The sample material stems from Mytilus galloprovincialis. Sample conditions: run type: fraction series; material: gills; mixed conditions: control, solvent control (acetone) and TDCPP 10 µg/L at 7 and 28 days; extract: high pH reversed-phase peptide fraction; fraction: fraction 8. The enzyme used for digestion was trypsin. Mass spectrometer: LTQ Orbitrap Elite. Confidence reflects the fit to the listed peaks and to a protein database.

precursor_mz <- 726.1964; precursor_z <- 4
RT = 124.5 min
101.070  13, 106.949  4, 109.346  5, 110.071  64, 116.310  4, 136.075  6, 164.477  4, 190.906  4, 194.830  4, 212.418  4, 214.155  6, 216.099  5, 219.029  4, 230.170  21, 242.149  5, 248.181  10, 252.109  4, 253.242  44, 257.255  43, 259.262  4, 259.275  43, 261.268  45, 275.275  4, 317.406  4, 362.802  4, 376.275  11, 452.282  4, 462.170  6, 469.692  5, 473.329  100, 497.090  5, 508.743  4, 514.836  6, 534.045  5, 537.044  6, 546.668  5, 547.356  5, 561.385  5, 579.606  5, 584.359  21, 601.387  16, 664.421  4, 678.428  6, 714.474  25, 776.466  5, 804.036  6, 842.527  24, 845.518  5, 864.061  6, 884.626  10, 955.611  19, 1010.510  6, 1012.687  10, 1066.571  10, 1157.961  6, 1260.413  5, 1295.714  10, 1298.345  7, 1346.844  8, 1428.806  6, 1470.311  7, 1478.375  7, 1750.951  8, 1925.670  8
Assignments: y2 (473.329), Imm-H (110.071), y4 (714.474), y5 (842.527), y3-17 (584.359), intact tag (230.170), y6 (955.611), y3 (601.387), Imm-Q (101.070), y1 (376.275), b4 (884.626), b5 (1012.687), b8(2+) (678.428)
Proposed sequence: (tmt)-K(tmt)LIAQSQQVQNHLLQIQPK(tmt) - confident, 99%
Modifications: a TMT 6/10/11-plex tag on the N-terminus, a TMT 6/10/11-plex tag on K1 and a TMT 6/10/11-plex tag on K19; Elemental formula: C122[13C]12H228N33[15N]3O34; Calculated mass: 2900.7532 Da; Mass error: +1.1 ppm; Matched intensity: 44%; Organism: Mytilus galloprovincialis; Precursor neutral mass: 2900.756 Da